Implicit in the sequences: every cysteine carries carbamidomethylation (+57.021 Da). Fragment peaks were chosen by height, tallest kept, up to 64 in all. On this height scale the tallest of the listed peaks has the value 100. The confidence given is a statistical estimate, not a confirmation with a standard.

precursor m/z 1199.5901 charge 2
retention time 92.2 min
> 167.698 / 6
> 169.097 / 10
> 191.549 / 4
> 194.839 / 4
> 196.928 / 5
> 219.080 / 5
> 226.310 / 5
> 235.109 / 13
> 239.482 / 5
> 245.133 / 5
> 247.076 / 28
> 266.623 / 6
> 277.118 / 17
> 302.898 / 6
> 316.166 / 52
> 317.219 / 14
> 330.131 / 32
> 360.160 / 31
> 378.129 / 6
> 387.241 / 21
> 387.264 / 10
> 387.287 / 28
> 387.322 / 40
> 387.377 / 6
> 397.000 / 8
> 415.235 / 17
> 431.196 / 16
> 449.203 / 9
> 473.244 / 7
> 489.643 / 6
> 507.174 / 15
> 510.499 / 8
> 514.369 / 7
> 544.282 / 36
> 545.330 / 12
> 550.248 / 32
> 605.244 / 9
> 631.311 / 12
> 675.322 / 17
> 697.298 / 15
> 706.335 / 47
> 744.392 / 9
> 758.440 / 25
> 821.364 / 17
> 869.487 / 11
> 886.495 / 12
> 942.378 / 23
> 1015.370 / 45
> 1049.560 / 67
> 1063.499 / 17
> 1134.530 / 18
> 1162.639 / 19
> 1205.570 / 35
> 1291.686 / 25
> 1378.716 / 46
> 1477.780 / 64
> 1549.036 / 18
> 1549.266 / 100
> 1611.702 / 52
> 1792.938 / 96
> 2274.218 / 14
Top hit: VDDFEPAFVSEIYQNVLDGIK - almost certain
Modified residues: none | Formula: C110H164N24O36 | Cleavages seen: 11 of 20 | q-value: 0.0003 | From protein: TIGR03545 family protein (FUT82_16175, A0A0B7GY81) | Location: 641-661 | Order not fixed by the main ion series: V1-D3, F4-E5, P6-F8, N15-V16, L17-D18, G19-K21
Matched peaks: 316.17 -> int PAF; 317.22 -> y3; 330.13 -> b3; 378.13 -> int DDF; 415.24 -> int PAFV; 507.17 -> int DDFE; 545.33 -> y5; 631.31 -> int PAFVSE; 758.44 -> y7; 869.49 -> y8-NH3; 886.50 -> y8; 1049.56 -> y9; 1162.64 -> y10; 1291.69 -> y11; 1378.72 -> y12; 1477.78 -> y13; 1792.94 -> y16
Probable second peptide in the scan: DMLIAMLYQDAAELDGVNSSDK, 2+, precursor 1200.05. Ions: 247.08 -> b2; 360.16 -> b3; 473.24 -> b4; 544.28 -> b5; 550.25 -> y5; 675.32 -> b6; 706.34 -> y7; 821.36 -> y8; 1134.53 -> y11; 1611.70 -> y15

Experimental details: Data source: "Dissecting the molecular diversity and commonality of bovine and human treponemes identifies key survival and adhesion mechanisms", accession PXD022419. Recorded for this sample: organism: Treponema phagedenis; material: cell pellet. Proteins were digested with trypsin. Recorded on Q Exactive.